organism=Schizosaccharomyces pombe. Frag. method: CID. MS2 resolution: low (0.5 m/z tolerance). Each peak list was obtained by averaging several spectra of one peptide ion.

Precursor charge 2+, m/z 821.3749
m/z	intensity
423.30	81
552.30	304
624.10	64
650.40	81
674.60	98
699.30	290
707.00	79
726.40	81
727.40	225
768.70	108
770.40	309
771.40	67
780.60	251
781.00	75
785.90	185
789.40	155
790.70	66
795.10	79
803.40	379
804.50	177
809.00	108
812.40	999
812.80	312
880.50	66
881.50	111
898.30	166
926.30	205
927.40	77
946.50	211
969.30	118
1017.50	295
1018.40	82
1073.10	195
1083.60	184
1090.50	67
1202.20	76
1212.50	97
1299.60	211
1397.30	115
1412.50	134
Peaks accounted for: 423.30 is y3, 552.30 is y4, 650.40 is y11^2, 699.30 is y5, 707.00 is y12^2, 726.40 is b7-18, 727.40 is b7-17, 770.40 is y6, 771.40 is y6 isotope, 812.40 is parent-18^2, 880.50 is y7-18, 881.50 is y7-17, 898.30 is y7, 926.30 is b9-17, 927.40 is b9-17 isotope, 969.30 is y8, 1083.60 is y9, 1090.50 is b10, 1212.50 is y10, 1299.60 is y11, 1412.50 is y12
Candidates, best first:
* QTISENAQAFEEM(+15.99)K | 0.99
PTMs: oxidation on M13; Chemical formula: C68H108N18O27S; Calculated monoisotopic mass: 1640.7352 Da; Bonds covered: 10 of 13; Protein: MAP kinase kinase kinase wis4 (wis4, O14299); Location: 445-458; Organism: Schizosaccharomyces pombe; Residues the ladder does not order: Q1-T2, E12-K14